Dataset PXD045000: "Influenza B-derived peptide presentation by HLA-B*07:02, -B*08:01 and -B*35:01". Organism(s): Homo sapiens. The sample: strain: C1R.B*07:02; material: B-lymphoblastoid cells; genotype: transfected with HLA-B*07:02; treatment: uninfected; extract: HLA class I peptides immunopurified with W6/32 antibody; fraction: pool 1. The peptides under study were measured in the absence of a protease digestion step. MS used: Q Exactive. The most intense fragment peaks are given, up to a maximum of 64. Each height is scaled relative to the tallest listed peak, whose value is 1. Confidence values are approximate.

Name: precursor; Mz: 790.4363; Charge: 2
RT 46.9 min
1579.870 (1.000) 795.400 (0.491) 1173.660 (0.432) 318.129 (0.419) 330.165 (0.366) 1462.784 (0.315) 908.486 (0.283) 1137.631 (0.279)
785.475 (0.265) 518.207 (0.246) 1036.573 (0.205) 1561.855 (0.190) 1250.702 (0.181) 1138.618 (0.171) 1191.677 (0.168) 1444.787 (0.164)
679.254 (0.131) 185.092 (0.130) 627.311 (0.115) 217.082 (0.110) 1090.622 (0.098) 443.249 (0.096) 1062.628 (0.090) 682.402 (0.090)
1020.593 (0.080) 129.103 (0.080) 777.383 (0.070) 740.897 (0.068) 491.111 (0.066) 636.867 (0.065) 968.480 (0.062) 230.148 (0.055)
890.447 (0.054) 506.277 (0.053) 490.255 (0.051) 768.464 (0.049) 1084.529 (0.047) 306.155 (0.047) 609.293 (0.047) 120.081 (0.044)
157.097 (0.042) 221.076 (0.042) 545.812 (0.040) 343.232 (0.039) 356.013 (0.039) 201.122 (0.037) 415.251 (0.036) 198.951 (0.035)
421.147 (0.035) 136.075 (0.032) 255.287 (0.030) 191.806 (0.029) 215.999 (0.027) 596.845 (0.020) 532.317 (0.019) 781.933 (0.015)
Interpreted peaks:
y(5): 490.255
y(6) +H: 627.311
y(8) +PA: 795.400
y(9) +L: 908.486
y(10) +K: 1036.573
y(11) +T: 1137.631
y(12) +L: 1250.702
y(13)^2 +L: 682.402
b(2) +TD: 217.082
b(3) +L: 330.165
b(4) +L: 443.249
b(7) +TKL: 785.475
b(10) +PAH: 1090.622
b(10)^2: 545.812
b(11) +T: 1191.677
b(14) +VGD: 1462.784
y(6)-18: 609.293
y(8)-18: 777.383
b(11)-18: 1173.660
b(12)-18^2: 636.867
b(14)-18: 1444.787
a(4): 415.251
a(10): 1062.628
p-17^2: 781.933
p: 1579.870
internal-VG-28: 129.103
internal-VG: 157.097
internal-TV: 201.122
internal-TK: 230.148
internal-PAH: 306.155
internal-LTK: 343.232
ID: TDLLTKLPAHTVGDV
Posterior probability: 99%
Modified residues: none; Elemental formula: C70H118N18O23; Precursor mass error: -2.3 ppm; Bonds covered: 10 of 14; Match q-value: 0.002; From protein: Progranulin (GRN, P28799); Measured neutral mass: 1578.858 Da; Residues the ladder does not order: T1-D2, P8-A9, V12-D14